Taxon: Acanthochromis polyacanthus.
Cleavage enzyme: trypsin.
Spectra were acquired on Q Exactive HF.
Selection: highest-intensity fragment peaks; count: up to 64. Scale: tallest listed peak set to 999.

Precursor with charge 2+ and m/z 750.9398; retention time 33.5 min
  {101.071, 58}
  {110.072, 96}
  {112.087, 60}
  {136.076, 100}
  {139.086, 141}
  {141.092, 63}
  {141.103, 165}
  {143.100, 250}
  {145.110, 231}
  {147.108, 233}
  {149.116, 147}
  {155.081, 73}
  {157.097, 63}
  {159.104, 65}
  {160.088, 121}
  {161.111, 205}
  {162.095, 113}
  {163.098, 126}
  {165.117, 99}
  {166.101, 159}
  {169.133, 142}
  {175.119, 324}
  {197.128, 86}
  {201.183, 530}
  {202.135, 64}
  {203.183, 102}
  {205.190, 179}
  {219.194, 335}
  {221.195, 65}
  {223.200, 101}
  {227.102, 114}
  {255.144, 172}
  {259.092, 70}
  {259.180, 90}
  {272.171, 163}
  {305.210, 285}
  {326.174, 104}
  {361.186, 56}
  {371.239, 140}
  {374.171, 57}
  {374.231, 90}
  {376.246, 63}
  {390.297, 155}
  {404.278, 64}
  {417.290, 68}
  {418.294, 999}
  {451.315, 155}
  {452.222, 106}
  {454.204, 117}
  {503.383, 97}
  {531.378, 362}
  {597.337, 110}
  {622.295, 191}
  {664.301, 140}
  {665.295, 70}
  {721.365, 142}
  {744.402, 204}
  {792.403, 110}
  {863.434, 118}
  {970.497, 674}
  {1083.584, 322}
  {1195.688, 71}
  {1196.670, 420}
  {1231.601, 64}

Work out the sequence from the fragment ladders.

For the precursor at m/z 750.9398 in charge state 2+, the neutral mass is 1499.865 Da.

y series (read from the C-terminus; start 19.018, water plus a proton):
y1 175.119: +156.101 = R
y2 272.171: +97.052 = P
y3 371.239: +99.068 = V
y5 597.337: +226.098 = a gap that fits E + P (order open)
y6 744.402: +147.065 = F
y8 970.497: +226.095 = a gap that fits E + P (order open)
y9 1083.584: +113.087 = L/I
Step from the last y ion to MH+: 417.29 = L/I with the terminal +304.21

Reading the b ions from the N-terminus, with a proton (1.007) as the start:
b1 418.294: +417.287 = L/I with the terminal +304.21
b2 531.378: +113.084 = L/I

What the steps support is [+304.2054]-LL[gap 226.095]F[gap 226.098]VPR; they leave the rest open. Any L could be I.

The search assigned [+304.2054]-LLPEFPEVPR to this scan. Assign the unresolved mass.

Gap 226.095 -> PE (226.095)
Gap 226.098 -> PE (226.095)
Calculated mass 1499.865 Da; observed 1499.865 Da.

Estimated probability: 99%
Labelled peaks: 112.09: imm R-NH3; 175.12: y1+; 255.14: y2-NH3+; 272.17: y2+; 305.21: whole tag; 371.24: y3+; 374.17: PEF internal; 390.30: a1+; 418.29: b1+; 503.38: a2+; 531.38: b2+; 597.34: y5+; 744.40: y6+; 970.50: y8+; 1083.58: y9+